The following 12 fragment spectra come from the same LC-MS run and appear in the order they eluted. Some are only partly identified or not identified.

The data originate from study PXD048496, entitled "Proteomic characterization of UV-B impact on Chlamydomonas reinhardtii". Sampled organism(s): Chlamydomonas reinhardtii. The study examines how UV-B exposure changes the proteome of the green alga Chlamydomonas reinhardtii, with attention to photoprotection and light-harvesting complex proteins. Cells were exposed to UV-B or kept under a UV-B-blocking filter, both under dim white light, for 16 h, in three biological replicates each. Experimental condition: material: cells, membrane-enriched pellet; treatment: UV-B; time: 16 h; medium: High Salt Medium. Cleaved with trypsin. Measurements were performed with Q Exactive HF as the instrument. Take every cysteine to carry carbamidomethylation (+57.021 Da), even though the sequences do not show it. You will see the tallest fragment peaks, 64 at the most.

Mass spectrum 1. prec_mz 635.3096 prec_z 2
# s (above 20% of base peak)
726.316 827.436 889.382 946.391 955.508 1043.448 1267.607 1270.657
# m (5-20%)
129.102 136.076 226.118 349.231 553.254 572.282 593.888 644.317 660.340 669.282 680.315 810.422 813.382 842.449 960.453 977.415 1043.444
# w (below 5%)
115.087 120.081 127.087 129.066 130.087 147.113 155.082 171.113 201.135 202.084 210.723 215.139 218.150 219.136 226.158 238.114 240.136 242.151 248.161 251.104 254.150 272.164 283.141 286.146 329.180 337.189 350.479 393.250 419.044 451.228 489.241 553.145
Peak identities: 129.10 [y1-H2O] | 130.09 [y1-NH3] | 136.08 [immonium Y] | 147.11 [y1] | 218.15 [y2] | 669.28 [y7] | 726.32 [y8] | 889.38 [y9] | 946.39 [y10] | 1043.45 [y11]
Best candidate: IIPGYGGGM(+31.99)SSAK, very likely, 85%
Mods: dioxidation on M9
Molecular formula: C54H88N14O19S
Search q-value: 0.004
Species: Chlamydomonas reinhardtii
Stretches of unproven order: G7-S11

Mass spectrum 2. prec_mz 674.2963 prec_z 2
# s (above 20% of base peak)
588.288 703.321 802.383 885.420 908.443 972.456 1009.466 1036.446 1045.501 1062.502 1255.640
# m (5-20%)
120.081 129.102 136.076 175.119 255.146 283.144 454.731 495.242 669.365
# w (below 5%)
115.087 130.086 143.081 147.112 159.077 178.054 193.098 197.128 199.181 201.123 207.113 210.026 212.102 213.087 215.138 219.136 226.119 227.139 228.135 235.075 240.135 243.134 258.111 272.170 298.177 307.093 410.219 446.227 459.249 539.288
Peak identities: 120.08 [immonium F] | 136.08 [immonium Y] | 175.12 [y1] | 283.14 [a2] | 459.25 [y3] | 588.29 [y4] | 703.32 [y5] | 802.38 [y6] | 885.42 [y7-CH4SO] | 972.46 [y8-CH4SO] | 1036.45 [y8]
Best candidate: FYSM(+15.99)VDEFHR as its M+1 isotope, near certain, 99%
Mods: oxidation on M4
Molecular formula: C61H83N15O18S
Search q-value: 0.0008
Species: Chlamydomonas reinhardtii
Stretches of unproven order: F1-Y2, S3-M4, F8-H9

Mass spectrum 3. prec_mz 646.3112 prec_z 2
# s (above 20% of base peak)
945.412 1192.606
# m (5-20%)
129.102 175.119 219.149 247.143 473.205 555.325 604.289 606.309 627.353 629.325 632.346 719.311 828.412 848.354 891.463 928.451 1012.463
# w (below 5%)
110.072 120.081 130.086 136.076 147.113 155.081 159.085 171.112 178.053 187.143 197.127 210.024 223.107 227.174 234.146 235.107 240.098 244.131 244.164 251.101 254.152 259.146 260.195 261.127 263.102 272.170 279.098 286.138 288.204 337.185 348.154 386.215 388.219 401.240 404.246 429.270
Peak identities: 120.08 [immonium F] | 175.12 [y1] | 197.13 [int VP] | 219.15 [a2] | 247.14 [b2] | 272.17 [y2] | 473.21 [y9++] | 604.29 [y6] | 719.31 [y7] | 848.35 [y8] | 945.41 [y9]
Best candidate: VFVPEDGSGMPR as its M+1 isotope, near certain, 99%
Mods: none
Molecular formula: C56H87N15O18S
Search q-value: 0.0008
Species: Chlamydomonas reinhardtii
Stretches of unproven order: V1-F2, G7-M10

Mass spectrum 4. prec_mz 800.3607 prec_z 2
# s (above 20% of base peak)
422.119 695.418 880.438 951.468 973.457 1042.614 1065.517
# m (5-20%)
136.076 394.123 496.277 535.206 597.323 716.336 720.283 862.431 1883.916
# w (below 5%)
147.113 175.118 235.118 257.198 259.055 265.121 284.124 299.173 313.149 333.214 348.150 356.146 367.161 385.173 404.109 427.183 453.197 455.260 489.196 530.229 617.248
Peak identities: 136.08 [immonium Y] | 147.11 [y1] | 259.06 [b2] | 265.12 [int TY] | 284.12 [int PGE] | 299.17 [int LNA] | 333.21 [y3] | 385.17 [int PGET] | 394.12 [a3] | 404.11 [b3-H2O] | 422.12 [b3] | 496.28 [y4] | 535.21 [b4] | 597.32 [y5] | 720.28 [b6] | 862.43 [y8-H2O] | 880.44 [y8] | 951.47 [y9] | 1065.52 [y10]
Best candidate: (+27.99)-DDYLNAPGETYSVK, very likely, 85%
Mods: formylation on the N-terminus
Molecular formula: C70H102N16O27
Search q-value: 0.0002
Species: Chlamydomonas reinhardtii
Stretches of unproven order: D1-D2, P7-E9, S12-V13

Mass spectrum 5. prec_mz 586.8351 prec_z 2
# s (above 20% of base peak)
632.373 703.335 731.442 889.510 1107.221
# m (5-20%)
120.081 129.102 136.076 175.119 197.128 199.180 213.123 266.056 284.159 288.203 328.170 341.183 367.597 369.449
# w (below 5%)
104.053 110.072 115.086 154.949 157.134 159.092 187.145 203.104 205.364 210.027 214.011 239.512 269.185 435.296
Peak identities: 175.12 [y1] | 213.12 [b2] | 284.16 [b3] | 288.20 [y2] | 341.18 [b4] | 632.37 [y6] | 731.44 [y7] | 889.51 [y9]
Best candidate: (+27.99)-LAAGTVSASVLR, very likely, 90%
Mods: formylation on the N-terminus
Molecular formula: C50H89N15O17
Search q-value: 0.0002
Species: Chlamydomonas reinhardtii
Stretches of unproven order: L1-A2, S7-V10

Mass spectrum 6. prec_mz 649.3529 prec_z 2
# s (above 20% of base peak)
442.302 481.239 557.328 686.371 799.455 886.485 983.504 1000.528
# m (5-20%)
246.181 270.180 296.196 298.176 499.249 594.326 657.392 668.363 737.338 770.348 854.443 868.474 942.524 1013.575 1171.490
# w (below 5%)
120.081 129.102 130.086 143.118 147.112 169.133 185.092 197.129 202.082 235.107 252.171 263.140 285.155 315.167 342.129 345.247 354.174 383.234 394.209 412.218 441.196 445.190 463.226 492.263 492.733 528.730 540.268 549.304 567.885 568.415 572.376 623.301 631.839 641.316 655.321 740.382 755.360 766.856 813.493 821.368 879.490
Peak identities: 129.10 [y1-H2O] | 130.09 [y1-NH3] | 147.11 [y1] | 169.13 [int PV-CO] | 185.09 [b2] | 197.13 [int PV] | 202.08 [int NS] | 246.18 [y2] | 270.18 [a3] | 285.16 [int GLN] | 296.20 [int PVV] | 298.18 [b3] | 315.17 [int LNS] | 342.13 [int EDP] | 345.25 [y3] | 394.21 [b4-H2O] | 412.22 [b4] | 441.20 [int EDPV] | 442.30 [y4] | 445.19 [int SIED] | 481.24 [b5-H2O] | 499.25 [b5] | 557.33 [y5] | 594.33 [b6-H2O] | 668.36 [y6-H2O] | 686.37 [y6] | 799.46 [y7] | 868.47 [y8-H2O] | 886.49 [y8] | 983.50 [y9-NH3] | 1000.53 [y9]
Best candidate: (+27.99)-VGLNSIEDPVVK, very likely, 90%
Mods: formylation on the N-terminus
Molecular formula: C57H96N14O20
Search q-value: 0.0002
Species: Chlamydomonas reinhardtii
Stretches of unproven order: V1-G2

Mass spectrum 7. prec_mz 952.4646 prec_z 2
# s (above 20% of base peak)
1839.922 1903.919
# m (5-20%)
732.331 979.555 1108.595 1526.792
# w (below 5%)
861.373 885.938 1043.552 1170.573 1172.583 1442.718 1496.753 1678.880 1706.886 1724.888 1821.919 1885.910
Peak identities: 732.33 [b6] | 861.37 [b7] | 885.94 [b15++] | 979.56 [y9-CH4SO] | 1043.55 [y9] | 1108.60 [y10-CH4SO] | 1170.57 [b10] | 1172.58 [y10] | 1496.75 [b13-CH4SO] | 1526.79 [y13-CH4SO] | 1706.89 [b15-CH4SO] | 1903.92 [p]
Best candidate: (+27.99)-GIDRFDEPVLSM(+15.99)RPLD, long shot, 35%

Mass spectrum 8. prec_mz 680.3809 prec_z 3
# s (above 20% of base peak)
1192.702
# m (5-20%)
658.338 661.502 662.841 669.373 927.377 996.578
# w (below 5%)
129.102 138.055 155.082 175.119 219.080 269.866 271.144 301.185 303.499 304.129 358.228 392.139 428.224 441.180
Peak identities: 155.08 [b2-CH4SO] | 175.12 [y1] | 219.08 [b2] | 301.19 [int TAK] | 428.22 [y4] | 669.37 [y6] | 996.58 [y9] | 1192.70 [y11]
Best candidate: AM(+15.99)ATGVTAKPVTILQIVD(-18.01)GR, toss-up, 40%

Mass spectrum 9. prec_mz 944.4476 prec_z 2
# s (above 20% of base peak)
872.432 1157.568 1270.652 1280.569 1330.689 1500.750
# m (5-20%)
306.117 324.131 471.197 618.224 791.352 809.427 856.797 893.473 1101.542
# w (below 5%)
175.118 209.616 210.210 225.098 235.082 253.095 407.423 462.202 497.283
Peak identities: 175.12 [y1] | 225.10 [a2] | 235.08 [b2-H2O] | 253.10 [b2] | 306.12 [b3-H2O] | 324.13 [b3] | 471.20 [b4] | 809.43 [y6] | 1157.57 [y9] | 1270.65 [y10] | 1500.75 [y12-CH4SO]
Best candidate: (+27.99)-HSAFM(+15.99)IGYQPQFYVR, very likely, 90%
Mods: formylation on the N-terminus and oxidation on M5
Molecular formula: C88H122N22O23S
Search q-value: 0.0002
Species: Chlamydomonas reinhardtii
Stretches of unproven order: H1-S2, G7-Q9, P10-V14

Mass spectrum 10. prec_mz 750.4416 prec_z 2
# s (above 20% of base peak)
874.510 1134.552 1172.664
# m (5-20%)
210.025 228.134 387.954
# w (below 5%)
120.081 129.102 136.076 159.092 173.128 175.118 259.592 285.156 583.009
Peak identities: 120.08 [immonium F] | 175.12 [y1] | 228.13 [b2] | 285.16 [int QVG] | 874.51 [y8] | 1172.66 [y11]
Best candidate: VQVGQLGITPAFLR as its M+1 isotope, likely, 70%

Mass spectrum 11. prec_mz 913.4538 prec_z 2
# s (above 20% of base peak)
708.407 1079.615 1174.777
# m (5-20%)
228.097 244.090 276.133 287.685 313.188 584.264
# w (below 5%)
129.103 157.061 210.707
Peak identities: 129.10 [y1-H2O] | 157.06 [b1] | 228.10 [b2] | 313.19 [a3] | 584.26 [b5] | 708.41 [y6]
Best candidate: (+27.99)-QAINEYLEEFKSQAK, toss-up, 40%

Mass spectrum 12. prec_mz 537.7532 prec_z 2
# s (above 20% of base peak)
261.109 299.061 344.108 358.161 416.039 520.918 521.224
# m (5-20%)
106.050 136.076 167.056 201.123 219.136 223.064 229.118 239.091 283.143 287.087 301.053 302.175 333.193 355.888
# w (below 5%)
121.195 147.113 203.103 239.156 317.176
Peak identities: 106.05 [y1] | 136.08 [immonium Y] | 201.12 [a2] | 219.14 [y2] | 229.12 [b2] | 302.18 [y3-H2O] | 358.16 [b3] | 521.22 [b4]
Best candidate: (+27.99)-SLEYFSTLS, very likely, 90%
Mods: formylation on the N-terminus
Molecular formula: C49H71N9O18
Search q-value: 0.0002
Species: Chlamydomonas reinhardtii
Stretches of unproven order: S1-L2, F5-T7